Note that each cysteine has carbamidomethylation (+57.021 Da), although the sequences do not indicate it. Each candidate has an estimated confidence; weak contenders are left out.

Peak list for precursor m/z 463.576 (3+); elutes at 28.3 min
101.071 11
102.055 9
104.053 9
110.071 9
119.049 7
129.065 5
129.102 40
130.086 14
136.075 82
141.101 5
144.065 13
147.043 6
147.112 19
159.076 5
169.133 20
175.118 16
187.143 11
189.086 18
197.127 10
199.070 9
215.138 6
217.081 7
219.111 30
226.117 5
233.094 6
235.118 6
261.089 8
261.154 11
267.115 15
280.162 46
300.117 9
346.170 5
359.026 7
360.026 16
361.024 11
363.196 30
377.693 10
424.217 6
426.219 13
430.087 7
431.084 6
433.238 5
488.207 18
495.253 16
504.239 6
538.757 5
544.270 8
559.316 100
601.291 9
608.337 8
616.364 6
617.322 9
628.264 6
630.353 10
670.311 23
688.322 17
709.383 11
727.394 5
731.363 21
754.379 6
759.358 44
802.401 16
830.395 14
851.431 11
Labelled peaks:
102.055: Imm-E
175.118: y1
280.162: y5 2+
346.170: y3-NH3
363.196: y3
488.207: b4
559.316: y5
601.291: b5
630.353: y6
670.311: b6-H2O
688.322: b6
731.363: a7
759.358: b7
802.401: a8
830.395: b8
Putative peptide: SREDLSAAPVSTR, high, 99%
Calculated monoisotopic mass: 1387.7056 Da | Backbone bonds with an ion: 7 of 12 | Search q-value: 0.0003 | Protein match: Tight junction protein 2a (zona occludens 2) (TJP2, A0A671XIC6) | Protein positions: 831-843 | Measured neutral mass: 1387.706 Da | Residues whose order the peaks leave open: S1-D4, P9-V10, S11-T12
Looks chimeric with: YMENPHLNNEK/3 at m/z 463.55, with y1 147.112, y4 504.239, y5 617.322, y6 754.379, y7 851.431

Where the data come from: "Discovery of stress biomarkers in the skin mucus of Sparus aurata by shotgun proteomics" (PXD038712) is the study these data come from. Organism: Sparus aurata. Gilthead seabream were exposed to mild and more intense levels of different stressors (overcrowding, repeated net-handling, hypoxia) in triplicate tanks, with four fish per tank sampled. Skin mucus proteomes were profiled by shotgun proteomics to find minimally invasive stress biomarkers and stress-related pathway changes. Sample details: material: skin mucus; treatment: hypoxia. Proteins were cut into peptides with trypsin. What were the spectra measured on? Q Exactive.